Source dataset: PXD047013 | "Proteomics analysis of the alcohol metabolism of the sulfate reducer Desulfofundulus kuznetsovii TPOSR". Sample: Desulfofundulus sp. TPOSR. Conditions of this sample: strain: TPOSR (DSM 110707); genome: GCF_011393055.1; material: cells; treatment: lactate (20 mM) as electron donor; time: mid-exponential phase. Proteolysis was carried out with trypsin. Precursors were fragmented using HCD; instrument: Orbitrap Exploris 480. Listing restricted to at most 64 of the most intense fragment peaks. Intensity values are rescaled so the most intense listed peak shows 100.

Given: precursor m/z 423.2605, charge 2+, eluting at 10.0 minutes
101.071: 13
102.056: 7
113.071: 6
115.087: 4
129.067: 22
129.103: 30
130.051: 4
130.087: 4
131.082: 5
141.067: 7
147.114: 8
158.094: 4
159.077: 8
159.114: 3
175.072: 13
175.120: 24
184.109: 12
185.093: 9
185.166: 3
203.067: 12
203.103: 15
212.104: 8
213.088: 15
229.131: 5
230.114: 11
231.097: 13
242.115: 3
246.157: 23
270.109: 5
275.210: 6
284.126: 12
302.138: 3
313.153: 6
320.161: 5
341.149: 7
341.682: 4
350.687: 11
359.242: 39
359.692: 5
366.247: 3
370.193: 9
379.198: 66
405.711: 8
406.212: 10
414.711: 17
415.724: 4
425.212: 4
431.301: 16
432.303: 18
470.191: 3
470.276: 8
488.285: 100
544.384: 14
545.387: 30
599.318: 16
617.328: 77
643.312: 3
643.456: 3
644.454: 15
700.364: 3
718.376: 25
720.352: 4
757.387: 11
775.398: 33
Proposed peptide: DSVIGVKK
Confidence: good
Modifications: none; Molecular formula: C37H68N10O12; Backbone bonds with an ion: 5 of 7; Measured neutral mass: 844.506 Da
Peak labels: 129.103: y1-H2O | 130.087: y1-NH3 | 147.114: y1 | 175.072: a2 | 203.067: b2 | 275.210: y2 | 284.126: b3-H2O | 302.138: b3 | 431.301: y4 | 544.384: y5 | 643.456: y6